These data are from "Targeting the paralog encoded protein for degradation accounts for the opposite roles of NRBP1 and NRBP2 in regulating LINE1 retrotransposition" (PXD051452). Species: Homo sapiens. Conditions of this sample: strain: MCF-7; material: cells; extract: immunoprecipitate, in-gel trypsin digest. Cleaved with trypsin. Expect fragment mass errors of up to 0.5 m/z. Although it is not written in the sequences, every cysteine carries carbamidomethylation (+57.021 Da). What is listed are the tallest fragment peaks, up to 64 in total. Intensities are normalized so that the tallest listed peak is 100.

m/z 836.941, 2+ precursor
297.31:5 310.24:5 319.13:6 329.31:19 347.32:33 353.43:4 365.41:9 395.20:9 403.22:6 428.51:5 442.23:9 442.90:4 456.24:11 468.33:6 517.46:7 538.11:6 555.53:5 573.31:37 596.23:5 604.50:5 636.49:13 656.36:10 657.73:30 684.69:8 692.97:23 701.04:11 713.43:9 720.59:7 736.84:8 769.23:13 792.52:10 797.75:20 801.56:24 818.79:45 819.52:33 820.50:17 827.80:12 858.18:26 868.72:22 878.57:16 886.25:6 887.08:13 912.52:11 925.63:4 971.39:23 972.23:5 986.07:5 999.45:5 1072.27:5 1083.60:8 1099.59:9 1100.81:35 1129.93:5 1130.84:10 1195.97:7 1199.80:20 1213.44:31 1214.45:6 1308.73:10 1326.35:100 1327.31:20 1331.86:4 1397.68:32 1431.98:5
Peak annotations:
1326.35: b13
573.31: y5 or b6
1100.81: y10
347.32: y3
1397.68: b14
1213.44: b12
858.18: b9
971.39: b10
1199.80: y11
1327.31: b13 isotope
769.23: b8-H2O
827.80: precursor-H2O^2
456.24: b5-H2O
1308.73: b13-H2O
442.23: y4-H2O
1083.60: y10-NH3
736.84: y14^2
1214.45: b12 isotope
403.22: b4
972.23: b10 isotope
Sequences that fit:
* (ac)-ASDSAVDVAIEILATR (prob. 85%)
PTMs: acetylation on the N-terminus
Chemical formula: C71H121N19O27
Calculated monoisotopic mass: 1671.8679 Da
Bonds covered: 9 of 15
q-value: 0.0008
Protein: Annexin A9 (ANXA9, O76027)
Protein positions: 128-143
Organism: Homo sapiens
Measured neutral mass: 1671.867 Da